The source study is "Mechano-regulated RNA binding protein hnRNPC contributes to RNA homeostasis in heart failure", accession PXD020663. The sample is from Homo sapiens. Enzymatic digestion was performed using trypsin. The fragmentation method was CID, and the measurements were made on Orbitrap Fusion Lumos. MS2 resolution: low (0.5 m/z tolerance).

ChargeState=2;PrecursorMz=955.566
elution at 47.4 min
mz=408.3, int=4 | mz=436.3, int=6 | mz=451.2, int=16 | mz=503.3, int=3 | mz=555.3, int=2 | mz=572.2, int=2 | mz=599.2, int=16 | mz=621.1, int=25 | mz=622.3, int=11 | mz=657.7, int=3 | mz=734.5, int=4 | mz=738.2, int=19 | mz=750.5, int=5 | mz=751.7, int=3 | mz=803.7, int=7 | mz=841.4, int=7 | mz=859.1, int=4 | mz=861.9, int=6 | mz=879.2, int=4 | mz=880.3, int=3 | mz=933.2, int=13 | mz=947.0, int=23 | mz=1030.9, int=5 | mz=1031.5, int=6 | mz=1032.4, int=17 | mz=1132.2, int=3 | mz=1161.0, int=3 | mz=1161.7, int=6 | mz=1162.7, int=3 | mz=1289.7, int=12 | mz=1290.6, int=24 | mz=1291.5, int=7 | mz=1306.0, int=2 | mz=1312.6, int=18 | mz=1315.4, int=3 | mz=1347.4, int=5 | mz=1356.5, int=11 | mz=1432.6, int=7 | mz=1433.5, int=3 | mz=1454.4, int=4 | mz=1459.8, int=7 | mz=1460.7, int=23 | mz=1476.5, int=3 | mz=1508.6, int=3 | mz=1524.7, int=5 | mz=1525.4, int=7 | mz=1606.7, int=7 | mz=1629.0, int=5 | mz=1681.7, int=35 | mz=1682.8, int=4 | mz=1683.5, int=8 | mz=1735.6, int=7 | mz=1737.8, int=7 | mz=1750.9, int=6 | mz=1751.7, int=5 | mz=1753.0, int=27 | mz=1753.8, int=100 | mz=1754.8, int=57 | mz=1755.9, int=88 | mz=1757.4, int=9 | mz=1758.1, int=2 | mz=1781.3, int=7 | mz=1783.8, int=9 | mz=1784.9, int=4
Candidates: {"(tmtpro)-MYK(tmtpro)EEGLK(tmtpro)": "99%"}
Protein match: Solute carrier family 25 member 3 (SLC25A3, Q00325)
Peak identities:
mz=408.3, int=4, id=a1 | mz=436.3, int=6, id=b1 | mz=451.2, int=16, id=y1 | mz=503.3, int=3, id=none | mz=555.3, int=2, id=none | mz=572.2, int=2, id=none | mz=599.2, int=16, id=b2 | mz=621.1, int=25, id=y3 | mz=622.3, int=11, id=y3 isotope | mz=657.7, int=3, id=none | mz=734.5, int=4, id=none | mz=738.2, int=19, id=y7++ | mz=750.5, int=5, id=y4 | mz=751.7, int=3, id=none | mz=803.7, int=7, id=none | mz=841.4, int=7, id=none | mz=859.1, int=4, id=none | mz=861.9, int=6, id=none | mz=879.2, int=4, id=none | mz=880.3, int=3, id=none | mz=933.2, int=13, id=none | mz=947.0, int=23, id=none | mz=1030.9, int=5, id=none | mz=1031.5, int=6, id=b3 | mz=1032.4, int=17, id=none | mz=1132.2, int=3, id=none | mz=1161.0, int=3, id=none | mz=1161.7, int=6, id=none | mz=1162.7, int=3, id=none | mz=1289.7, int=12, id=b5 | mz=1290.6, int=24, id=none | mz=1291.5, int=7, id=none | mz=1306.0, int=2, id=none | mz=1312.6, int=18, id=none | mz=1315.4, int=3, id=none | mz=1347.4, int=5, id=none | mz=1356.5, int=11, id=none | mz=1432.6, int=7, id=none | mz=1433.5, int=3, id=none | mz=1454.4, int=4, id=none | mz=1459.8, int=7, id=b7 | mz=1460.7, int=23, id=none | mz=1476.5, int=3, id=none | mz=1508.6, int=3, id=none | mz=1524.7, int=5, id=none | mz=1525.4, int=7, id=none | mz=1606.7, int=7, id=none | mz=1629.0, int=5, id=none | mz=1681.7, int=35, id=none | mz=1682.8, int=4, id=none | mz=1683.5, int=8, id=none | mz=1735.6, int=7, id=none | mz=1737.8, int=7, id=none | mz=1750.9, int=6, id=none | mz=1751.7, int=5, id=none | mz=1753.0, int=27, id=none | mz=1753.8, int=100, id=none | mz=1754.8, int=57, id=none | mz=1755.9, int=88, id=none | mz=1757.4, int=9, id=none | mz=1758.1, int=2, id=none | mz=1781.3, int=7, id=none | mz=1783.8, int=9, id=none | mz=1784.9, int=4, id=none